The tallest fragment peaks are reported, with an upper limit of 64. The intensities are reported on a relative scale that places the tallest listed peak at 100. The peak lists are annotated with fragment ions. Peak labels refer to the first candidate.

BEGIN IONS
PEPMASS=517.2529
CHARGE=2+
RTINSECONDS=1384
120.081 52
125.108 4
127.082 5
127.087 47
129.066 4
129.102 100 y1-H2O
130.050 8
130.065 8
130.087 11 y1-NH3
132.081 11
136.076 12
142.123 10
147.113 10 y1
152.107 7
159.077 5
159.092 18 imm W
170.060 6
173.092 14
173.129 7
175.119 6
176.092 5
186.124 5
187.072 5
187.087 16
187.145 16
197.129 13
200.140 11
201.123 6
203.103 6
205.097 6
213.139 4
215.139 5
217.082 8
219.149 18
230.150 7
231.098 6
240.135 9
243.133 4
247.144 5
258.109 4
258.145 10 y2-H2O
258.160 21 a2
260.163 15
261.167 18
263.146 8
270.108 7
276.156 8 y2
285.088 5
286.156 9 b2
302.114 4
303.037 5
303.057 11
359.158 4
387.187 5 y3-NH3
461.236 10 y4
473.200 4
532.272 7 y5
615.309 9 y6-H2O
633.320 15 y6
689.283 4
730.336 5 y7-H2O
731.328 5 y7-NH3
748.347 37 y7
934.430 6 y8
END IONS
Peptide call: VWDTAGQEK
Confidence in the match: high, 99%
Modifications: none; Precursor mass error: +3.5 ppm; Share of listed intensity explained: 39%; Source protein: GTP-binding nuclear protein Ran (RAN, P62826); Position in protein: 63-71; Termini: one end was not made by the enzyme; Residues whose order the peaks leave open: G6-Q7

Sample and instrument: Organism: Homo sapiens. The sample: material: organoid conditioned medium; treatment: forskolin; dose: 10 µM; time: 24 h secretion after 5 days differentiation; extract: 10 kDa filtrate, endogenous peptides. Enzymatic digestion was performed using trypsin. Peptides were fragmented with HCD and the spectra were recorded on Q Exactive HF.